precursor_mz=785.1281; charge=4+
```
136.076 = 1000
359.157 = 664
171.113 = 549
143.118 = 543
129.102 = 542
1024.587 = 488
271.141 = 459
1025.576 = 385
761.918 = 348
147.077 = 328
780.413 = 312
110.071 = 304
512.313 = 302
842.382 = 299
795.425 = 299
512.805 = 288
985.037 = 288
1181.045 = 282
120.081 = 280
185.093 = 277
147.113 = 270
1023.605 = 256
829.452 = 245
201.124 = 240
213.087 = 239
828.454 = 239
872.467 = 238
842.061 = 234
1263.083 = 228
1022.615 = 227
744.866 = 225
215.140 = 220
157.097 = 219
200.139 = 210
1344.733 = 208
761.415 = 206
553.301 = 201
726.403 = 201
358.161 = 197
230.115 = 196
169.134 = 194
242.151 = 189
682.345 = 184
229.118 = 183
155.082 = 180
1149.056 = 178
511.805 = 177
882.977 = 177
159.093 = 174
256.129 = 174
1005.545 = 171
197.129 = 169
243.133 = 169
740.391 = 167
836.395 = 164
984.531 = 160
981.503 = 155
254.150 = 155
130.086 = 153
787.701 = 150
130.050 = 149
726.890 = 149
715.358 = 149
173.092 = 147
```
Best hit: VATTAGLYGSNLM[Oxidation]EHTEIDHWLEFSATK, probability 0.90
Modifications: oxidation on M13
Formula: C139H209N35O46S
Monoisotopic mass: 3136.4812 Da
Matched intensity: 37%
Backbone bonds with an ion: 8 of 27
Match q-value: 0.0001
From protein: Bifunctional glutamate/proline--tRNA ligase (EPRS1, P07814)
Location: 61-88
Taxon: Homo sapiens
Measured neutral mass: 3136.483 Da
Order taken from the database: V1-A2, T3-L7, G9-H20, F24-T27
Explained peaks: Imm-H at 110.071 | Imm-F at 120.081 | y1-H2O at 129.102 | y1-NH3 at 130.086 | Imm-Y at 136.076 | a2 at 143.118 | y1 at 147.113 | Imm-W at 159.093 | b2 at 171.113 | int. TAG at 230.115 | int. AGL at 242.151 | b3-H2O at 254.150 | int. EID at 358.161 | y5 at 553.301 | y6 at 682.345 | y20 3+ at 787.701 | y7 at 795.425 | y21 3+ at 842.061 | y8 at 981.503 | y20-CH4SO 2+ at 1149.056 | y20 2+ at 1181.045

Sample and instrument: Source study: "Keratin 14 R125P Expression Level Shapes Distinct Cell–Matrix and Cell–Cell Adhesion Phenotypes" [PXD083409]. Sample species: Homo sapiens. The sample: material: integrin adhesion complexes from keratinocytes; time: 72 h culture; extract: DTBP-crosslinked integrin adhesion complex isolation, in-gel trypsin digestion. Proteolytic enzyme: trypsin. What were the spectra measured on? Q Exactive HF.